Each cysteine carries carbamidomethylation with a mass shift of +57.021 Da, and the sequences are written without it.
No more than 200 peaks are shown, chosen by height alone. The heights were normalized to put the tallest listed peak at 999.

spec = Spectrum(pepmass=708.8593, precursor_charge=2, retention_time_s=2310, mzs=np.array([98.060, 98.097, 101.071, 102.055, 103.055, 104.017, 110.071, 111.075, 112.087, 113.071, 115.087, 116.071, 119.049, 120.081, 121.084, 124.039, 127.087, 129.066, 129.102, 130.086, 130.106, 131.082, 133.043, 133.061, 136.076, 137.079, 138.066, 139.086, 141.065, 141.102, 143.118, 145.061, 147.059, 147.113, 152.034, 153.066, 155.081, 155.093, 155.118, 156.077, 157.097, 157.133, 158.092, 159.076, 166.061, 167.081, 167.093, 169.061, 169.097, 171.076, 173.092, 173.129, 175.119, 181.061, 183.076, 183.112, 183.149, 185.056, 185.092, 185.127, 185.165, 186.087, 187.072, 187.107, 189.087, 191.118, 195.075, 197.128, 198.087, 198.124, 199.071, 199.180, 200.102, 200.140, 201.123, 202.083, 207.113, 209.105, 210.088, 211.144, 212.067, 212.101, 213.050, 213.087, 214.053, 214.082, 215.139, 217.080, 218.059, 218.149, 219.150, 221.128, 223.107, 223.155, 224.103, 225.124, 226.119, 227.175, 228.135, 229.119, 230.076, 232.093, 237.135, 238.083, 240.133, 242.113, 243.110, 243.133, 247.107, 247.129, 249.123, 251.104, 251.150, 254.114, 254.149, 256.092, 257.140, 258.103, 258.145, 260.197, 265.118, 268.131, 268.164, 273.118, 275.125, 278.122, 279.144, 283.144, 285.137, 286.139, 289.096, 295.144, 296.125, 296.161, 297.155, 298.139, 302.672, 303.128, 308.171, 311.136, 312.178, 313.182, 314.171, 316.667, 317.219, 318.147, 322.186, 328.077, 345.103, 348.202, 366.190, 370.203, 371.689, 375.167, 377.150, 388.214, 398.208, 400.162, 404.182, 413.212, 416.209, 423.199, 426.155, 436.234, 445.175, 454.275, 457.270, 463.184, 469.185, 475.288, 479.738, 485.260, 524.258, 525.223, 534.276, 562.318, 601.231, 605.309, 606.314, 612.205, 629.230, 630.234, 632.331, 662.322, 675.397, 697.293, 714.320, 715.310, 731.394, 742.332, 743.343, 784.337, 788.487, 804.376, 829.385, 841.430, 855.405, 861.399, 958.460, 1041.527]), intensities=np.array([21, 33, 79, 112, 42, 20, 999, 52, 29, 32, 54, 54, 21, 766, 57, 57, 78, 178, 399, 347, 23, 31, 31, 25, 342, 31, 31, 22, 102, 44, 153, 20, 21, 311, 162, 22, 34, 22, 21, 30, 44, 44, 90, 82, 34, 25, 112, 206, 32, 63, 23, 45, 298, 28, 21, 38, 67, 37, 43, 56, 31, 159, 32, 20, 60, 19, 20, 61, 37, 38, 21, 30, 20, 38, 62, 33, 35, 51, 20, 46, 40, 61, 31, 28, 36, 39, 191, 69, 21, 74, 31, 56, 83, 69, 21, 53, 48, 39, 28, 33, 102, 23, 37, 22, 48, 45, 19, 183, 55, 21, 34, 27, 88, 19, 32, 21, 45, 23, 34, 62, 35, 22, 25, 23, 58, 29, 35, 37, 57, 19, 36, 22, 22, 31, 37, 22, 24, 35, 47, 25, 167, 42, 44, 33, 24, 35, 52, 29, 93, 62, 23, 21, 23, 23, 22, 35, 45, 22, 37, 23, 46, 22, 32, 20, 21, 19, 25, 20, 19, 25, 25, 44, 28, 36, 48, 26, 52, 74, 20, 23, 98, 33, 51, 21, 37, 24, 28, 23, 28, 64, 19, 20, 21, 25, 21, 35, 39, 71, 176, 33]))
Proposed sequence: DNDFHLLSGSAIK - 0.98
Mods: none; Chemical formula: C62H97N17O21; Theoretical neutral mass: 1415.7045 Da; Cleavages seen: 8 of 12; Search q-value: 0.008; Precursor neutral mass: 1415.704 Da; Residues the ladder does not order: D1-N2, F4-H5, G9-A11
Peak identities: immonium H = 110.071; immonium H isotope = 111.075; immonium F = 120.081; immonium F isotope = 121.084; y1-H2O+ = 129.102; y1-NH3+ = 130.086; y1-H2O+ isotope = 130.106; y1+ = 147.113; a2+ = 202.083; b2-H2O+ = 212.067; b2-NH3+ = 213.050; internal SGS-H2O = 214.082; b2+ = 230.076; internal SGS = 232.093; internal LSG-H2O = 240.133; internal LSG = 258.145; y2+ = 260.197; internal SGSA = 303.128; b3-NH3+ = 328.077; b3+ = 345.103; internal DFH = 400.162; y9-H2O++ = 454.275; y5+ = 475.288; y6+ = 562.318; a5+ = 601.231; b5-NH3+ = 612.205; b5+ = 629.230; b5+ isotope = 630.234; y7+ = 675.397; y8+ = 788.487; b7+ = 855.405

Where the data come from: Enzyme: trypsin. How were the ions fragmented? By HCD.